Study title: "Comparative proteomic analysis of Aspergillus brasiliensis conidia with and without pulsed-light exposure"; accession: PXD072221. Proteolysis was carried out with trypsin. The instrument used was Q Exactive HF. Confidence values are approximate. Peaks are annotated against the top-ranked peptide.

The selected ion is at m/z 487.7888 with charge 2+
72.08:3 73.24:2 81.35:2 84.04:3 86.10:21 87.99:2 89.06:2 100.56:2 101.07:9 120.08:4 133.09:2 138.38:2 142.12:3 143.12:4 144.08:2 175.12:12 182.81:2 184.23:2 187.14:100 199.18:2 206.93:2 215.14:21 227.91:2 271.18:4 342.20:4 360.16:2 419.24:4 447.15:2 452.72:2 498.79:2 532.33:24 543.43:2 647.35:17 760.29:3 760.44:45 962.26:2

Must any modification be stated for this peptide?
No, none.

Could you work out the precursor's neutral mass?
Taking the proton mass 1.00728 off the m/z and then multiplying by 2 gives 973.563 Da.

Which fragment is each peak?
ion	m/z
y1	175.12
y3	419.24
y4	532.33
y5	647.35
y6	760.44
b2	215.14
y2-17	271.18
a2	187.14
int ILD	342.20
int DLM	360.16
Imm-L/I	86.10

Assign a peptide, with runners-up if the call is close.
- TILDLMLR 0.99

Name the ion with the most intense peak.
Identity of m/z 187.14: a2 - the first 2 residues (TI), charge 1+, minus CO.